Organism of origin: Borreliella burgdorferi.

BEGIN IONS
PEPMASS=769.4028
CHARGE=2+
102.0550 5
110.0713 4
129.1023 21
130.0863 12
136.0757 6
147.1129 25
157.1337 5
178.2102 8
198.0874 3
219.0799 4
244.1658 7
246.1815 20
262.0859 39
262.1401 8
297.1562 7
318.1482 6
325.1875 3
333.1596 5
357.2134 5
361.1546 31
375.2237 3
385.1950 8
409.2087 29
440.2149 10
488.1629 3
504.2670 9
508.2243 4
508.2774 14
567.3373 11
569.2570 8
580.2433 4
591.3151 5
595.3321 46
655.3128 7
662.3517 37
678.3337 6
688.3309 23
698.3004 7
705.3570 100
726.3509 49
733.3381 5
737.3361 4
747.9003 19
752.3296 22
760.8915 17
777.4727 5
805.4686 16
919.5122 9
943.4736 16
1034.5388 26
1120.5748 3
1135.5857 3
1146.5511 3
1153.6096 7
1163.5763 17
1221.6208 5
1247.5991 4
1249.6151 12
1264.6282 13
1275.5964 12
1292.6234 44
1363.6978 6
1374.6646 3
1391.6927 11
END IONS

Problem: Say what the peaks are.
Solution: [(705.3570, "y11²⁺"), (1034.5388, "b8"), (147.1129, "y1"), (129.1023, "y1-H2O"), (1163.5763, "b9"), (760.8915, "precursor-NH3²⁺"), (130.0863, "y1-NH3"), (1391.6927, "b11"), (504.2670, "y4"), (919.5122, "b7"), (262.1401, "y2"), (1363.6978, "a11"), (357.2134, "y3-H2O"), (102.0550, "E immonium"), (1374.6646, "b11-NH3"), (1146.5511, "b9-NH3"), (1135.5857, "a9"), (375.2237, "y3")]

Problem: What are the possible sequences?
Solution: KIIRINT[Phospho]N[Deamidated]ELDK
Reliability: high
Not ruled out: KIIRIN[Deamidated]T[Phospho]NELDK (very low)

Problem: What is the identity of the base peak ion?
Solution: The peak at m/z 705.3570 belongs to y11²⁺, i.e. the last 11 residues (IIRINTNELDK), charge 2+.